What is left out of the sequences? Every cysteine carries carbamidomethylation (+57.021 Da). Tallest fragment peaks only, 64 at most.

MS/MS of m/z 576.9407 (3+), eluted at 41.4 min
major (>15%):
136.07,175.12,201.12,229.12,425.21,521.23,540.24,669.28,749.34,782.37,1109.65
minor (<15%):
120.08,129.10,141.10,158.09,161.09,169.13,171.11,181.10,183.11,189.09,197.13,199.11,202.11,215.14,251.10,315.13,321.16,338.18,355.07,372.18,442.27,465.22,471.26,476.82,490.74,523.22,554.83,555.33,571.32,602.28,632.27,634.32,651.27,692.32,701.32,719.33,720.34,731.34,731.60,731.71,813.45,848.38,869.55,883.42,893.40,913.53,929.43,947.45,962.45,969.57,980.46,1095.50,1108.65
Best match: VEK(+114.04)YDPTIEDSYR - 99%
PTMs: a diglycine remnant of ubiquitin on K3
Specificity: one end was not made by the enzyme
Peaks accounted for:
669.28,y5
782.37,y6
540.24,y4
425.21,y3
201.12,a2
521.23,K(+114.04)YD internal
749.34,b5
136.07,Y immonium
175.12,y1
229.12,b2
883.42,y7
947.45,b7
929.43,b7-H2O
471.26,b3
962.45,y8-H2O
651.27,y5-H2O
197.13,TI-H2O internal
181.10,PT-H2O internal
171.11,PT-CO internal
634.32,b4
199.11,PT internal
731.34,b5-H2O
490.74,y8 2+
215.14,TI internal
321.16,y2-NH3
1095.50,y9
251.10,SY internal
465.22,b7-H2O 2+
523.22,y4-NH3
338.18,y2
158.09,y1-NH3

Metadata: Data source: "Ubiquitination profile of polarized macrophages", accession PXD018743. The sample was prepared from Mus musculus. The study profiles protein ubiquitination in mouse macrophages polarized by different stimuli. Macrophages treated with PBS (control), LPS (pro-inflammatory) or IL-4 (alternative stimulation) were subjected to ubiquitin-remnant (K-ε-GG) peptide enrichment and label-free LC-MS/MS, one run per condition. Experimental condition: material: macrophages; treatment: vehicle (PBS); extract: K-ε-GG ubiquitin remnant peptide enrichment. Protease used: trypsin. How were the spectra acquired? On Q Exactive, using HCD.